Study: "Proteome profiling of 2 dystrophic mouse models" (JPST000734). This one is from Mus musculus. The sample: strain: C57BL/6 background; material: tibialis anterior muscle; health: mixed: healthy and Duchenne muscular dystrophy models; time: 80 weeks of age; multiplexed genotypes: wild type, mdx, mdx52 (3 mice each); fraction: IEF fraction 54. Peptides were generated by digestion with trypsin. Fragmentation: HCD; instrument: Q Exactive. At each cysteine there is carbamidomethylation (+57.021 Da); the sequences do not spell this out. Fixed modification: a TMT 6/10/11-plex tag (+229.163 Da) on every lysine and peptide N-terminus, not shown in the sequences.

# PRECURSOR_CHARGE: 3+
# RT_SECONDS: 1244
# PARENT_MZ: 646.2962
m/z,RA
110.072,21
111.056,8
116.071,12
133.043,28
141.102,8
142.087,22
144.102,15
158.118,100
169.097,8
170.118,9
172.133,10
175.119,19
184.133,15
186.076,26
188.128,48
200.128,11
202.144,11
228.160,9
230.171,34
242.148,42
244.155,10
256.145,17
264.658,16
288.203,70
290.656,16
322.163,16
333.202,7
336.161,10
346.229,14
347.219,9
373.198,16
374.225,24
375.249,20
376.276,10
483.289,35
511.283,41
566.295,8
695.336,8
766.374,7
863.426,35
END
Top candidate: GSHCSGSGDPAEYN[Deamidated]LR
Confidence: confident
Mods: deamidation on N14; Elemental formula: C76[13C]4H122N23[15N]O30S; Calculated monoisotopic mass: 1935.8584 Da; Intensity explained: 44%; Bonds covered: 9 of 15; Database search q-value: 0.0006; Order taken from the database: G1-S2, S5-D9, Y13-N14
Identified fragments: 110.072 is Imm-H, 133.043 is Imm-C(cam), 175.119 is y1, 230.171 is intact tag, 256.145 is b3++, 288.203 is y2, 336.161 is b4++, 346.229 is a2, 374.225 is b2, 483.289 is a3, 511.283 is b3, 566.295 is y4, 695.336 is y5, 766.374 is y6, 863.426 is y7